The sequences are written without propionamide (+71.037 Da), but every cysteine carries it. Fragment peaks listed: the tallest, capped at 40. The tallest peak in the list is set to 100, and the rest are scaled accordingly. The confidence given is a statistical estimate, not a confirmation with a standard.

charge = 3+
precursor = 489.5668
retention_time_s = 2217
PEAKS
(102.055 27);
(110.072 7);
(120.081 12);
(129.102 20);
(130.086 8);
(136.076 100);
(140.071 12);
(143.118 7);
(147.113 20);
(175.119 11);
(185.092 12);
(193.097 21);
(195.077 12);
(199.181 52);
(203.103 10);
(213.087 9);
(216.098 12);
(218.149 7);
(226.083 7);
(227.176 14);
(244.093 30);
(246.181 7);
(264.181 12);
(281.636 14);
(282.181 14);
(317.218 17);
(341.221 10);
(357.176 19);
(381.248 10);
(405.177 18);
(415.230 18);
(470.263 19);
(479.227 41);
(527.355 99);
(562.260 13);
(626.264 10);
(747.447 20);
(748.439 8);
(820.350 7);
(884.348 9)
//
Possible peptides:
  LINEIEEM[Oxidation]GGM[Oxidation]AK (firm)
PTMs: oxidation on M8 and oxidation on M11; Explained intensity: 39%; Cleavages seen: 8 of 12; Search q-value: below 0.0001; Protein's organism: Bos taurus; Stretches of unproven order: G9-M11
Ions assigned: Imm-E = 102.06 | y1-H2O = 129.10 | y1-NH3 = 130.09 | y1 = 147.11 | a2 = 199.18 | y2 = 218.15 | b2 = 227.18 | b3 = 341.22 | internal INE = 357.18 | y4-NH3 = 405.18 | y5-CH4SO = 415.23 | b4 = 470.26 | y5 = 479.23 | y6 = 626.26 | y8-CH4SO = 820.35 | y8 = 884.35

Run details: The sample material stems from Bos taurus. The sample: strain: German Holstein; material: kidney cortex and medulla; medium: total mixed ration, 15% crude protein. The digestion used trypsin. Instrument = Q Exactive HF.